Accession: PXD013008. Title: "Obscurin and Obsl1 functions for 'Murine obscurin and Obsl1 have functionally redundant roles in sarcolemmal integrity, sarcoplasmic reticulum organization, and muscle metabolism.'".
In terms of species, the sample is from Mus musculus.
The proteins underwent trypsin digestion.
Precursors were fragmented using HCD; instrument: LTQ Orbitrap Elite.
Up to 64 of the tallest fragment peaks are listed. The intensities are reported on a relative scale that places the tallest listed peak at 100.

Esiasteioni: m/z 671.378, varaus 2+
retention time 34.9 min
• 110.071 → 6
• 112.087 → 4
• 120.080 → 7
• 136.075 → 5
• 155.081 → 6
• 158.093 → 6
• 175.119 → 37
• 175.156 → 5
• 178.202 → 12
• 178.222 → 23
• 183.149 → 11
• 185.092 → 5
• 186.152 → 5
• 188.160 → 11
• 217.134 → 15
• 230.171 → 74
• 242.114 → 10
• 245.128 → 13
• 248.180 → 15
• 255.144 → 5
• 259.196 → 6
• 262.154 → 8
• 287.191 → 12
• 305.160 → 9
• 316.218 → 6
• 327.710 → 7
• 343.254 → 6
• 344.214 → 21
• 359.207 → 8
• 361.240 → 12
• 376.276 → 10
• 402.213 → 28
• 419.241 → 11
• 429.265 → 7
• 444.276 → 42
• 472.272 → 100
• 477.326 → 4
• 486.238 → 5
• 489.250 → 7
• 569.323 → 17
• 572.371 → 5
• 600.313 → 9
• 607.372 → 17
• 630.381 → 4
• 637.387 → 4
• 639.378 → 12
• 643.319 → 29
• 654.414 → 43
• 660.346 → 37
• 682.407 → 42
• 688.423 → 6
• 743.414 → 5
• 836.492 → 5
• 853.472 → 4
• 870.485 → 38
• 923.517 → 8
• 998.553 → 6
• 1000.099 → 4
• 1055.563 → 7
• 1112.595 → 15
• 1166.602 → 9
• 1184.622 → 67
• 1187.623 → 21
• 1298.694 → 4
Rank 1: [TMT6plex]-GGQPIPGSPFR (firm, 99%)
Modified residues: a TMT 6/10/11-plex tag on the N-terminus
Calculated monoisotopic mass: 1340.7404 Da
Cleavages seen: 8 of 10
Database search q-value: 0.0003
From protein: Filamin-C (Flnc, Q8VHX6)
Protein positions: 1425-1435
Protein's organism: Mus musculus
Cleavage: one end was not made by the enzyme
Order not fixed by the main ion series: P6-G7, P9-F10
Annotation:
175.119 → y1
419.241 → y3
660.346 → y6
870.485 → y8
998.553 → y9
1055.563 → y10
287.191 → b1
344.214 → b2
472.272 → b3
569.323 → b4
682.407 → b5
836.492 → b7
923.517 → b8
158.093 → y1-17
305.160 → y2-17
402.213 → y3-17
489.250 → y4-17
643.319 → y6-17
259.196 → a1
316.218 → a2
444.276 → a3
654.414 → a5
155.081 → int(PG)
185.092 → int(SP)
217.134 → int(PF-28)
242.114 → int(PGS)
245.128 → int(PF)
486.238 → int(PGSPF)
112.087 → immonium R-17
120.080 → immonium F
230.171 → intact tag